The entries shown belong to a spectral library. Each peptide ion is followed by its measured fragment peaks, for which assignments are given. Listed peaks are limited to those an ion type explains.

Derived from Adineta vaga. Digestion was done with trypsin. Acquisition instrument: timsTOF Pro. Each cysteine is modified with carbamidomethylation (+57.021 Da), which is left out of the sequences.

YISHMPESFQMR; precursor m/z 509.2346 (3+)
[225.098]=8 = int(SH)
[249.160]=2 = a2
[306.159]=4 = y2
[320.171]=5 = int(ISH-H2O)
[338.184]=6 = int(ISH)
[356.139]=20 = int(SHM)
[417.193]=7 = y3-NH3
[434.220]=22 = y3
[447.712]=3 = y7++
[464.212]=3 = b8-H2O++
[469.225]=3 = int(ISHM)
[473.253]=7 = a4
[483.232]=3 = b4-H2O
[501.249]=12 = b4
[513.233]=2 = y8++
[581.287]=26 = y4
[589.260]=4 = int(PESFQ)
[604.295]=5 = a5
[610.776]=2 = b10++
[632.286]=17 = b5
[668.319]=49 = y5
[672.810]=2 = y11-H2O++
[720.307]=2 = int(PESFQM)
[779.352]=13 = y6-H2O
[797.365]=15 = y6
[858.385]=11 = b7
[876.399]=6 = y7-H2O
[894.414]=100 = y7
[927.401]=5 = b8-H2O
[945.417]=7 = b8
[1025.452]=27 = y8
[1162.517]=8 = y9
[1249.552]=15 = y10
[1345.615]=4 = y11-NH3
[1362.629]=14 = y11
Posterior probability: 99%

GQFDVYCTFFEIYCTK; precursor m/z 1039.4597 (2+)
[248.161]=3 = y2
[333.156]=4 = b3
[362.170]=5 = int(FDV)
[391.167]=3 = y3-NH3
[408.191]=16 = y3
[448.185]=18 = b4
[519.254]=11 = a5
[530.224]=10 = b5-NH3
[547.253]=41 = b5
[566.233]=3 = int(EIYC)
[571.256]=35 = y4
[682.318]=10 = a6
[684.338]=14 = y5
[692.296]=12 = b6-H2O
[710.316]=27 = b6
[813.377]=15 = y6
[870.343]=11 = b7
[960.448]=16 = y7
[1100.447]=3 = b9-H2O
[1107.514]=9 = y8
[1118.467]=7 = b9
[1208.568]=17 = y9
[1368.596]=19 = y10
[1507.661]=3 = b12
[1531.661]=13 = y11
[1892.814]=13 = y14
[2077.903]=100 = precursor
Posterior probability: 99%